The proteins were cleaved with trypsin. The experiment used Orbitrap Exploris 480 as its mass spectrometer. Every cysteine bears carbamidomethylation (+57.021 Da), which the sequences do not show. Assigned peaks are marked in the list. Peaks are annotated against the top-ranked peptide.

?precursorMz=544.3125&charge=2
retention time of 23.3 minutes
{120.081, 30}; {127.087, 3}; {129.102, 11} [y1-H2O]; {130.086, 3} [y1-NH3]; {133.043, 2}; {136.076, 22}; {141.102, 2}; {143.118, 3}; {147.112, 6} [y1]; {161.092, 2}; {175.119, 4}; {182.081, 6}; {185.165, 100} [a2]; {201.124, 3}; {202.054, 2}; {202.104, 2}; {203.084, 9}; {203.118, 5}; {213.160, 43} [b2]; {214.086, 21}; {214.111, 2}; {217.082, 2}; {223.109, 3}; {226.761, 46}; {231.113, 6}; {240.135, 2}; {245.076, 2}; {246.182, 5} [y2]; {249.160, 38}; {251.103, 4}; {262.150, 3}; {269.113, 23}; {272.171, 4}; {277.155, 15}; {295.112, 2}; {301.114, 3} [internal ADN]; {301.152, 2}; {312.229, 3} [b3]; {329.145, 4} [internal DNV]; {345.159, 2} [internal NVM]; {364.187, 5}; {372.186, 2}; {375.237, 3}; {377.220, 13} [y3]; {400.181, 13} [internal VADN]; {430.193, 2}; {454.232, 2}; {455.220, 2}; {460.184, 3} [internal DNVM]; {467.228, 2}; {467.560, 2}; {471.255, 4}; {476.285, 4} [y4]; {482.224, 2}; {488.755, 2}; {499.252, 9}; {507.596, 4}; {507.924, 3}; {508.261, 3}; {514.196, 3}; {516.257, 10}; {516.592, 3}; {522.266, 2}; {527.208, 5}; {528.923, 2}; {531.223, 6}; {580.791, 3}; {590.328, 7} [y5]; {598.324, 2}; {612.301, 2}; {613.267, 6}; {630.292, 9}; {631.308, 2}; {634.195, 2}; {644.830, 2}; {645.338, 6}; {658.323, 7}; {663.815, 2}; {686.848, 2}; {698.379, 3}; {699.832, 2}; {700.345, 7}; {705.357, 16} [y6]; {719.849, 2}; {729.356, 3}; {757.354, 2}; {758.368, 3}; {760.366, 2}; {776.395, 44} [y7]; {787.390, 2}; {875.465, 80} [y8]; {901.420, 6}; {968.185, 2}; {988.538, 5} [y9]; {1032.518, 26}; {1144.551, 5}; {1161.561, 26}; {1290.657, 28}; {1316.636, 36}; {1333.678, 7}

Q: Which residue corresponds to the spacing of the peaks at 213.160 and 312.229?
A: A residue mass of 99.068, that of valine (V), matches the observed gap of 99.069.

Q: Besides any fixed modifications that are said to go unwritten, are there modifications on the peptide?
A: Modifications to report: none.

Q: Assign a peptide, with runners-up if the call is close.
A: VIVADNVMVK [0.99]

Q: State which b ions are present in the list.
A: b2 and b3.

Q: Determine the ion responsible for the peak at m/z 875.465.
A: For m/z 875.465, the assignment is y8: the last 8 residues (VADNVMVK), charge 1+.

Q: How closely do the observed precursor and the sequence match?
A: Theory gives m/z 544.3126; the error is then -0.2 ppm.

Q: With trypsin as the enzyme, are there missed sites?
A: Zero.